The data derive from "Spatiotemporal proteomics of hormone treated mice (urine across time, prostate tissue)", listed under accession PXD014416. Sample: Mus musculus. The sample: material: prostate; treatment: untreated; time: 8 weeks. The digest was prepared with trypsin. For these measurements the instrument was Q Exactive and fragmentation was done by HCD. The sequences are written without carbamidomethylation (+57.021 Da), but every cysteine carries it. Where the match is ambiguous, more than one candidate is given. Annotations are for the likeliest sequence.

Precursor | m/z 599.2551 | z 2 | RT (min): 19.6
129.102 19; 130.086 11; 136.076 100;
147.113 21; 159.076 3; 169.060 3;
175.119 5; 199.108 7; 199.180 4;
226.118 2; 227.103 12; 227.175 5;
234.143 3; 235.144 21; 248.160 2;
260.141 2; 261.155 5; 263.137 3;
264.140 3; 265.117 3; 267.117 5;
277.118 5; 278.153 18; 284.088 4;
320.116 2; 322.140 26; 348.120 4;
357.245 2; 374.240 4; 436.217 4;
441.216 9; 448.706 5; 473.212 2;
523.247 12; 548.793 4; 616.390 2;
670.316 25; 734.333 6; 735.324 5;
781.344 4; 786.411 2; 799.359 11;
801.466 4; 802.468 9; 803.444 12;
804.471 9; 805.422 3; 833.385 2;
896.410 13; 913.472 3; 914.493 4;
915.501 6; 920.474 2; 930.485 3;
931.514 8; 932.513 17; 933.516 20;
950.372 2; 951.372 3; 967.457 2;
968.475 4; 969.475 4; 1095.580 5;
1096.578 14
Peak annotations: 175.119 = y1 | 436.217 = y4 | 523.247 = y5 | 670.316 = y6 | 799.359 = y7 | 896.410 = y8 | 448.706 = y8^2+ | 781.344 = y7-H2O | 169.060 = b2-H2O | 284.088 = b3-H2O | 159.076 = a2
Top candidate: EGDPEFSSSSR
How sure: high, 99%
PTMs: none | Theoretical neutral mass: 1196.4946 Da | Intensity explained: 16% | Bonds covered: 6 of 10 | Source protein: Serine peptidase inhibitor, Kazal type 5 (Spink5, Q148R4) | Location: 928-938 | Protein's organism: Mus musculus | Measured neutral mass: 1196.496 Da